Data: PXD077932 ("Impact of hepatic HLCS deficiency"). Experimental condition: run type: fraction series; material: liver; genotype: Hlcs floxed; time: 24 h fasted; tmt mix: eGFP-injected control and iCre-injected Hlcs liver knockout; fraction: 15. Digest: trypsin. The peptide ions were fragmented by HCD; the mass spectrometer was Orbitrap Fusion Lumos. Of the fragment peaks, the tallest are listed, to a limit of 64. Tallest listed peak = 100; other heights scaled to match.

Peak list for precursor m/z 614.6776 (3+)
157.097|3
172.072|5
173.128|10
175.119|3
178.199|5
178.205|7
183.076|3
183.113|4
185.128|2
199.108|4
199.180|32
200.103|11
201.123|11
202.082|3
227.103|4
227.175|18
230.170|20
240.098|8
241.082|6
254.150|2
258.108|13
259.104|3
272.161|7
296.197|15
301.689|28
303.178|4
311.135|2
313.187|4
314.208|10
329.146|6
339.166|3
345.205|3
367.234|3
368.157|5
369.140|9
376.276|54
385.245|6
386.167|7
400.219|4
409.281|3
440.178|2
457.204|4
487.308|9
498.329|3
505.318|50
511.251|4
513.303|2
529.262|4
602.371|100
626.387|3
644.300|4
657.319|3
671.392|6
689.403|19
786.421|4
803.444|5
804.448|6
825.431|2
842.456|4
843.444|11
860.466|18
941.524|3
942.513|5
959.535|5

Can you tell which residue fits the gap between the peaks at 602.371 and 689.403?
A difference of 87.032 is observed; it matches serine (S), residue mass 87.032.

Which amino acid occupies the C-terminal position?
It is lysine (K).

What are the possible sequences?
* ILSLAQEQVGNSPEK(+229.16) (prob. 99%)

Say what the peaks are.
int VG 157.097
int GN 172.072
int LS-CO 173.128
int LS-H2O 183.113
int LA 185.128
int PE-CO 199.108
a2 199.180
int AQ 200.103
int LS 201.123
int NS 202.082
int PE 227.103
b2 227.175
tag ion 230.170
int QE-H2O 240.098
int SLA-H2O 254.150
int QE 258.108
int GNS 259.104
int SLA 272.161
b3-H2O 296.197
y3²⁺ 301.689
int AQE-H2O 311.135
int LAQ 313.187
b3 314.208
int AQE 329.146
y4²⁺ 345.205
int QEQ-H2O 368.157
y1 376.276
int LSLA 385.245
int QEQ 386.167
int SLAQ 400.219
b4-H2O 409.281
int AQEQ 457.204
y2-H2O 487.308
b5 498.329
y2 505.318
y3 602.371
b6 626.387
y4-H2O 671.392
y4 689.403
y5-NH3 786.421
y5 803.444
y6-H2O 842.456
y6-NH3 843.444
y6 860.466
y7-H2O 941.524
y7-NH3 942.513
y7 959.535